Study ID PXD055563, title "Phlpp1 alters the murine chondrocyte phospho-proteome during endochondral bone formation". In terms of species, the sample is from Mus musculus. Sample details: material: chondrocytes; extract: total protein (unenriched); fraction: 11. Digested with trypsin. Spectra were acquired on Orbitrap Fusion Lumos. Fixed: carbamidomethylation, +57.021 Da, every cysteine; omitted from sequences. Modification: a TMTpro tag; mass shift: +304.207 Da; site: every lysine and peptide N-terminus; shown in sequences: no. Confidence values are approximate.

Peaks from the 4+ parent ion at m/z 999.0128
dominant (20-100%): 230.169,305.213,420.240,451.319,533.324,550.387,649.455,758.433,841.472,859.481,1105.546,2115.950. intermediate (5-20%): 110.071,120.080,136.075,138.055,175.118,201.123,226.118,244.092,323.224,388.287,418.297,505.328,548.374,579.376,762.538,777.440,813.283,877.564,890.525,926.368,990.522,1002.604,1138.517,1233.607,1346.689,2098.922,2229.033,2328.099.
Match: DLPQTMDQIQDQFNDLVISDGSSLEDLVVK + a sodium ion in place of a proton (+21.982 Da) (site open)
Posterior probability: 0.90
Source protein: Polyadenylate-binding protein-interacting protein 2 (Paip2, Q9D6V8); Residues: 79-108; Taxon: Mus musculus; Observed mass: 3992.022 Da
Ions assigned: immonium F 120.080; int(IS) 201.123; int(PQ) 226.118; int(DQ) 244.092; cleaved tag 305.213; b1 420.240; y1 451.319; a2 505.328; b2 533.324; y2 550.387; y3 649.455; b4 758.433; y4 762.538; b5-H2O 841.472; b5 859.481; y5 877.564; b6 990.522; b7 1105.546; b8 1233.607; b9 1346.689; b15-NH3 2098.922; b15 2115.950; b16 2229.033; b17 2328.099